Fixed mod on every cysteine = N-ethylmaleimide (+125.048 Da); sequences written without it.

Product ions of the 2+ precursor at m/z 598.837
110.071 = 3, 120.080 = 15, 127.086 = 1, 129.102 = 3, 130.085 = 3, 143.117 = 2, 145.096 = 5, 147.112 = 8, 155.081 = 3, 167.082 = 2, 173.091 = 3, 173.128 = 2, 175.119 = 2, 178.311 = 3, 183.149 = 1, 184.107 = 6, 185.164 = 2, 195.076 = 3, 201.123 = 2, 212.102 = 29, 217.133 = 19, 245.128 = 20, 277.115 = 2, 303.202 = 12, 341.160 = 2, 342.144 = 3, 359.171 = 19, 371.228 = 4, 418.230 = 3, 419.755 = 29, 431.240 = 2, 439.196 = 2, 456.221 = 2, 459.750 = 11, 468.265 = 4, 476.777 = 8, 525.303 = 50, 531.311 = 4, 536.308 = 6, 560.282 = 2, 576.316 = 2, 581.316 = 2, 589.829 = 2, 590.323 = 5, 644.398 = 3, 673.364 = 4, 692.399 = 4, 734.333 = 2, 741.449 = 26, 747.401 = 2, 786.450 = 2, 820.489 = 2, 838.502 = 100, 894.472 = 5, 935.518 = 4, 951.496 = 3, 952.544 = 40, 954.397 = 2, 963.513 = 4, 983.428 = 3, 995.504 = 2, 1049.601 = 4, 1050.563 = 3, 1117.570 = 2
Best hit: FPNPPLLDGVK, probability 99%
PTMs: none
Calculated mass: 1195.6601 Da
Neutral mass: 1195.659 Da
Fragment assignments: y1 = 147.112, y3 = 303.202, y4 = 418.230, y5 = 531.311, y6 = 644.398, y7 = 741.449, y7++ = 371.228, y8 = 838.502, y8++ = 419.755, y9 = 952.544, y9++ = 476.777, y10 = 1049.601, y10++ = 525.303, b2 = 245.128, b3 = 359.171, b4 = 456.221, b8 = 894.472, b9 = 951.496, b10 = 1050.563, y1-H2O = 129.102, y1-NH3 = 130.085, y8-H2O = 820.489, y9-NH3 = 935.518, y9-NH3++ = 468.265, b3-H2O = 341.160, b3-NH3 = 342.144, b4-NH3 = 439.196, a2 = 217.133, parent-H2O++ = 589.829, parent-NH3++ = 590.323, internal PN-CO = 184.107, internal PN = 212.102, internal PPLLD = 536.308, F immonium = 120.080
Likely interfering peptide: ATAGDTHLGGEDFDNTLLEHFK, 4+, precursor 597.78. Ions: b2 = 173.091, y3 = 431.240, y4 = 560.282, y5 = 673.364, y6 = 786.450

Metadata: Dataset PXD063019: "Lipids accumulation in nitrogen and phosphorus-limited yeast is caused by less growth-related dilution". The study covers Yarrowia lipolytica and Rhodotorula toruloides. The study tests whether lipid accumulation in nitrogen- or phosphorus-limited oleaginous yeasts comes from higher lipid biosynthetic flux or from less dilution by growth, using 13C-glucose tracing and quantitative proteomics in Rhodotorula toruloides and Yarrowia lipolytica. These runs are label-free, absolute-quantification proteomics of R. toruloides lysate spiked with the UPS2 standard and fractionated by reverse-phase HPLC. Sample details: strain: IFO0880; material: cells; method: label-free data-dependent acquisition, Orbitrap Fusion Lumos. The sample was digested using trypsin. Spectra were acquired by HCD fragmentation.